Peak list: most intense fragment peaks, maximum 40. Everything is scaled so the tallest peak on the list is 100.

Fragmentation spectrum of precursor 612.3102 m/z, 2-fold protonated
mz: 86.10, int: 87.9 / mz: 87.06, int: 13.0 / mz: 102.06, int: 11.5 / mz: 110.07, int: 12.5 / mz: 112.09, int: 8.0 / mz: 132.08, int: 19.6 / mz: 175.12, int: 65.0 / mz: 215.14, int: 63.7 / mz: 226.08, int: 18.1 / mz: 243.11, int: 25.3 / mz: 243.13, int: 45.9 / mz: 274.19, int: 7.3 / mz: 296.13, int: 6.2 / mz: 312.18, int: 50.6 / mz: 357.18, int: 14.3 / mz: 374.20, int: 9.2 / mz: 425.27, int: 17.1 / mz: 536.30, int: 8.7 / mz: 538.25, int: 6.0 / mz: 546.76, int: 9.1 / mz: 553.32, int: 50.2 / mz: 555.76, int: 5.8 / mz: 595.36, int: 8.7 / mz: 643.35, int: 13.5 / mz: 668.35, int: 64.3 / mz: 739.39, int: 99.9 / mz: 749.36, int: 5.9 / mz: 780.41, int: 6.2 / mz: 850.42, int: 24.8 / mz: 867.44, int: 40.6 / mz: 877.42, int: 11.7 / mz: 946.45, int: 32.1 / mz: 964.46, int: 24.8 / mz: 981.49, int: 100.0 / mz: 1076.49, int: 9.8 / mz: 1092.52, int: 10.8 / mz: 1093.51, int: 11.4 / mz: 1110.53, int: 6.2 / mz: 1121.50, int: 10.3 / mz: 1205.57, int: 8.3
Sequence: LENQADQIHR [99%]
Mods: none
Formula: C50H82N18O18
Monoisotopic mass: 1222.6054 Da
Matched intensity: 83%
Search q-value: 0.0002
Interpreted peaks: 86.10 immonium L/I | 87.06 immonium N | 102.06 immonium E | 110.07 immonium H | 112.09 immonium R-NH3 | 175.12 y(1) | 215.14 a(2) | 243.11 int(NQ) | 243.13 b(2) | 312.18 y(2) | 357.18 b(3) | 425.27 y(3) | 536.30 y(4)-NH3 | 546.76 y(9)-H2O++ | 553.32 y(4) | 555.76 y(9)++ | 668.35 y(5) | 739.39 y(6) | 850.42 y(7)-NH3 | 867.44 y(7) | 964.46 y(8)-NH3 | 981.49 y(8) | 1092.52 y(9)-H2O | 1093.51 y(9)-NH3 | 1110.53 y(9)

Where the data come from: The biological source of the sample is Streptomyces rimosus subsp. rimosus. Conditions of this sample: material: cells. The digest was prepared with trypsin. Data were collected on Q Exactive HF. Processing: isotope clusters collapsed and converted to charge 1; other peaks left as measured.